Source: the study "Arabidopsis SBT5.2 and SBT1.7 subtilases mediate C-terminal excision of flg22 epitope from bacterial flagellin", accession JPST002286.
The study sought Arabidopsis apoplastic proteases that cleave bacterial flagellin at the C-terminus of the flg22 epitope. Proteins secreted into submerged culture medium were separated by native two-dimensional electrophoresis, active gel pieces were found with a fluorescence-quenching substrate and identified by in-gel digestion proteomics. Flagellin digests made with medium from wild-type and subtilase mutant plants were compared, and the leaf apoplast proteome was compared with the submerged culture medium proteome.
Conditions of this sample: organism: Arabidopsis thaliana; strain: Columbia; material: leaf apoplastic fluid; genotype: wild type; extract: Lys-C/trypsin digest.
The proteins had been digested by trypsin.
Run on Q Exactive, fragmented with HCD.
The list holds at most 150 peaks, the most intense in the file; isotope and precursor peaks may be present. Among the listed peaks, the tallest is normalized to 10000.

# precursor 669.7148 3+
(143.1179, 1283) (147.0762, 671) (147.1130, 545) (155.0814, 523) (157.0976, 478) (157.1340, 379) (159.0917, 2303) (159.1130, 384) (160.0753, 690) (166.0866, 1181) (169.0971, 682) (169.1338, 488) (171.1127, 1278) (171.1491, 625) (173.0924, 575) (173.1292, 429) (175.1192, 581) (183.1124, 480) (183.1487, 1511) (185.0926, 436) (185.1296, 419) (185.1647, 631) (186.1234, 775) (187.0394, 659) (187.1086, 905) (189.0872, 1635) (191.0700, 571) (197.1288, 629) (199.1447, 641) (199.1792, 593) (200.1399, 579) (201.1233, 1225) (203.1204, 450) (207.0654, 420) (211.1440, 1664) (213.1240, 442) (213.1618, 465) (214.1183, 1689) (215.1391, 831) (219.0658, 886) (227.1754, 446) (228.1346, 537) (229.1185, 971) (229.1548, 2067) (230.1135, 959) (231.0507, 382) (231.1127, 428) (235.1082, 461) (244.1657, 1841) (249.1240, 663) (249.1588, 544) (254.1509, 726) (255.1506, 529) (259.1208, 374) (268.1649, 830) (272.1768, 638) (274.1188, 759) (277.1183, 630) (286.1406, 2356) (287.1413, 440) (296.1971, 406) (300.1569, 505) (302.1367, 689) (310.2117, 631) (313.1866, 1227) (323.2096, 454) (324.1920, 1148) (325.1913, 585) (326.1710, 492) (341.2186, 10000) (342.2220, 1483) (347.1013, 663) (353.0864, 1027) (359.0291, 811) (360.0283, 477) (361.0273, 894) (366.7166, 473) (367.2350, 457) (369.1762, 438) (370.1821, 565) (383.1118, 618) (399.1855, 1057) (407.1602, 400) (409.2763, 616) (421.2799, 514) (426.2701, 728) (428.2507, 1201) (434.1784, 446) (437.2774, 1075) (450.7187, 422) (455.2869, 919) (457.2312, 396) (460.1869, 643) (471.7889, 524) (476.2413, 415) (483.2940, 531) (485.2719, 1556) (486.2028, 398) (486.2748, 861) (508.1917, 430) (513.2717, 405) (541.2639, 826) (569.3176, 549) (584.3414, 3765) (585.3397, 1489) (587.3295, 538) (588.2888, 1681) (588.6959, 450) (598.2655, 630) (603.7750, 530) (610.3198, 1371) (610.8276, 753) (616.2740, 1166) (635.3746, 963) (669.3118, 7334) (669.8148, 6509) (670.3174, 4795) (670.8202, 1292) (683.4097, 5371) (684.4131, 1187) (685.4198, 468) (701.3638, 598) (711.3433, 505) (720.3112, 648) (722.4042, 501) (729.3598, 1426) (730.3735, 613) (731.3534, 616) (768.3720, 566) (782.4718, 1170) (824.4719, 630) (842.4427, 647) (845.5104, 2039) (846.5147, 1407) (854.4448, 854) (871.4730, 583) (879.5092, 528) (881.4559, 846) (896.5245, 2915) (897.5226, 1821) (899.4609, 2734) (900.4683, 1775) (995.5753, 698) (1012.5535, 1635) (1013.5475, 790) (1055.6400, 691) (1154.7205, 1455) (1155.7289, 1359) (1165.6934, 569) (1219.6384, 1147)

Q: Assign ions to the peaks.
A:
147.1130,y1
244.1657,y2
341.2186,y3
428.2507,y4
485.2719,y5
584.3414,y6
683.4097,y7
782.4718,y8
896.5245,y9
1165.6934,y12
171.1127,b2
616.2740,b6
729.3598,b7
842.4427,b8
899.4609,b9
1012.5535,b10
323.2096,y3-H2O
324.1920,y3-NH3
598.2655,b6-H2O
711.3433,b7-H2O
881.4559,b9-H2O
143.1179,a2
701.3638,a7
871.4730,a9
300.1569,internal-ADL
313.1866,internal-VNV
347.1013,internal-C(+57.02)AD
426.2701,internal-LVNV
460.1869,internal-C(+57.02)ADL
342.2220,y3 13C
486.2748,y5 13C
585.3397,y6 13C
684.4131,y7 13C
685.4198,y7 13C2
897.5226,y9 13C
900.4683,b9 13C

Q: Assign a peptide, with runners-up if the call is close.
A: {"LGVC(+57.02)ADLLGLVNVVVGSPPK": 0.99}

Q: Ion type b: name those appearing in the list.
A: b2, b6, b7, b8, b9 and b10.

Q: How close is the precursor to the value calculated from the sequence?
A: Against the calculated m/z of 669.7151, the error is -0.4 ppm.

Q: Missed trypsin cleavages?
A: Missed sites: 0.